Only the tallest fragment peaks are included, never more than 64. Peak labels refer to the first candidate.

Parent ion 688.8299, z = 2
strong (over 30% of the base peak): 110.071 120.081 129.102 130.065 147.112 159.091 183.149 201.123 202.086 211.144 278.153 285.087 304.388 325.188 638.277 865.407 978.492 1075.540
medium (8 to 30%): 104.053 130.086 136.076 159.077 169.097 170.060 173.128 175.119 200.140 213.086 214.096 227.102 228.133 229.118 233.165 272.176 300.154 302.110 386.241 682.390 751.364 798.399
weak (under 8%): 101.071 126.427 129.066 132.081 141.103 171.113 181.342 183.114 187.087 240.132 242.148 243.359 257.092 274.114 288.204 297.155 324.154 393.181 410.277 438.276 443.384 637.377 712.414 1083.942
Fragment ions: 104.053 = immonium M | 129.102 = y1-H2O | 130.086 = y1-NH3 | 147.112 = y1 | 159.091 = immonium W | 274.114 = a2 | 278.153 = y2 | 302.110 = b2 | 325.188 = internal-PLN | 393.181 = y3 | 638.277 = y6 | 751.364 = y7 | 865.407 = y8 | 978.492 = y9 | 1075.540 = y10
Assignment: WDPLNLGSTDMK [near certain]
Mods: none
Share of listed intensity explained: 40%
Bond coverage: 8 of 11
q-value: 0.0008
Protein: Chlorophyll a-b binding protein, chloroplastic (PCOR1329_LOCUS7461, A0ABN9Q3J6)
Protein positions: 104-115
Order taken from the database: W1-D2, G7-T9

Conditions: The sample comes from Prorocentrum donghaiense. Trypsin digestion, Strata-X C18 desalting, high-pH reversed-phase fractionation into 10 fractions, each analysed twice by nano-LC-MS/MS on a Q Exactive HF, data-dependent top-30 acquisition, label-free. Sample details: material: cells (field phytoplankton); setting: coastal sea, dinoflagellate bloom area; extract: tryptic peptides, high-pH reversed-phase fraction. Enzymatic digestion was performed using trypsin. Mass spectrometer Q Exactive HF, fragmentation HCD.